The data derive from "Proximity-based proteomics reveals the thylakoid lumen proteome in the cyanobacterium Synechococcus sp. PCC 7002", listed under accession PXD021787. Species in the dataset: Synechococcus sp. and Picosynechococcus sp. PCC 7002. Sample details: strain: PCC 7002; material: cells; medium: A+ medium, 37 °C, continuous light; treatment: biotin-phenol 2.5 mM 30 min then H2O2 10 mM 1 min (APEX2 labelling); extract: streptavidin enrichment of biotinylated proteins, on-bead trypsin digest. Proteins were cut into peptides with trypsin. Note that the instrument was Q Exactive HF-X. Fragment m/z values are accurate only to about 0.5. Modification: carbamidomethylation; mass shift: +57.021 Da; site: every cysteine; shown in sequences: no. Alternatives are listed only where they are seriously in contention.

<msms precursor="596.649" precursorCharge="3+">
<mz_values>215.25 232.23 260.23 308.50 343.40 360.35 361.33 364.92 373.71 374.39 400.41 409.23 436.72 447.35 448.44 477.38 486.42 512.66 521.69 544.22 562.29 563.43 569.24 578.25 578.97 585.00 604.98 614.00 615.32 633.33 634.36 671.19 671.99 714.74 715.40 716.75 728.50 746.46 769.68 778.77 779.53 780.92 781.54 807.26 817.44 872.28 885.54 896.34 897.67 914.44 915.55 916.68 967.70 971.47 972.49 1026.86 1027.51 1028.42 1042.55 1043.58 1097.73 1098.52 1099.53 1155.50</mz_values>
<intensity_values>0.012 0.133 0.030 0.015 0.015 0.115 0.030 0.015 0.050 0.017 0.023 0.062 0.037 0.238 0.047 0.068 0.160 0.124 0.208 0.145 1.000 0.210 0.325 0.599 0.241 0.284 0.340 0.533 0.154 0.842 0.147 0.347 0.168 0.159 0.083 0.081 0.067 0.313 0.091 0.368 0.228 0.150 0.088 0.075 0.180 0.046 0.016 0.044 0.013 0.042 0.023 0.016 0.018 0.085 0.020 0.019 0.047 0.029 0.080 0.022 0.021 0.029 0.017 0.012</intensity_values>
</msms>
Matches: {"MKTPLTEAVALADSQGR": "confident"}
Share of listed intensity explained: 74% | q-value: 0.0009 | Neutral mass: 1786.925 Da | Residues the ladder does not order: M1-K2, T3-A8, G16-R17
What each peak is: 232.23: y2 or a2, 260.23: b2, 360.35: y3, 373.71: y7^2, 400.41: y8-H2O^2, 409.23: y8^2, 436.72: b8^2, 447.35: y4, 448.44: y4 iso1, 477.38: b9-H2O^2, 486.42: b9^2, 521.69: b10^2, 544.22: y5-H2O, 562.29: y5, 563.43: y5 iso1, 578.25: b11^2, 604.98: b12-H2O^2, 614.00: b12^2, 615.32: y6-H2O, 633.33: y6, 634.36: y6 iso1, 671.19: b13^2, 714.74: y14^2 or b14^2, 728.50: y7-H2O, 746.46: y7, 778.77: b15^2, 817.44: y8, 971.47: b9, 972.49: b9 iso1, 1042.55: b10, 1043.58: b10 iso1, 1098.52: y11-H2O, 1099.53: y11-H2O iso1